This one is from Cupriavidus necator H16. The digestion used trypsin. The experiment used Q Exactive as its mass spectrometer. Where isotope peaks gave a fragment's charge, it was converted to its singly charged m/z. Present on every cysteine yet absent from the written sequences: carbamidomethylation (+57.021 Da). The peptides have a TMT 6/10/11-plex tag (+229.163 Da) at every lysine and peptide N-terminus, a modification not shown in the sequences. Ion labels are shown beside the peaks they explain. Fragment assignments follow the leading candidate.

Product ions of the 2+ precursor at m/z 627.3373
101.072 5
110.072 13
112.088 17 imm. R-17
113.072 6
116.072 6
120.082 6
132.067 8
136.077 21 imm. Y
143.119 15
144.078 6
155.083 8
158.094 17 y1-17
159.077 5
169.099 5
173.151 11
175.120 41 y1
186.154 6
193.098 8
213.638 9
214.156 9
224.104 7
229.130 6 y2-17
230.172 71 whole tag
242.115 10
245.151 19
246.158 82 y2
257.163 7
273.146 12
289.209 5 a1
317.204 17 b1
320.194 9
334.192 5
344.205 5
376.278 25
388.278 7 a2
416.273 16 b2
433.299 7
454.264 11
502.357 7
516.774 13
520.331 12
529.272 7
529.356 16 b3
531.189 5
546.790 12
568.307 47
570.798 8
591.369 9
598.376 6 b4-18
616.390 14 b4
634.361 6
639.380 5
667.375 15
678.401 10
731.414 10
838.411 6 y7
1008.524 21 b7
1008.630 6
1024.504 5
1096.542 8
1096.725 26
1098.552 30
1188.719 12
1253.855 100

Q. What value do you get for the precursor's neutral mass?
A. 1252.660 Da [(m/z − 1.00728) × 2].

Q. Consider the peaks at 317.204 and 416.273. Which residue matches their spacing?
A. The interval measures 99.069 and matches valine (V), residue mass 99.068.

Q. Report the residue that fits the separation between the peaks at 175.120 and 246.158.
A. Gap of 71.038 observed, consistent with residue mass 71.037 for alanine (A).

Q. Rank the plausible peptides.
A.
* SVISYNDAR | 99%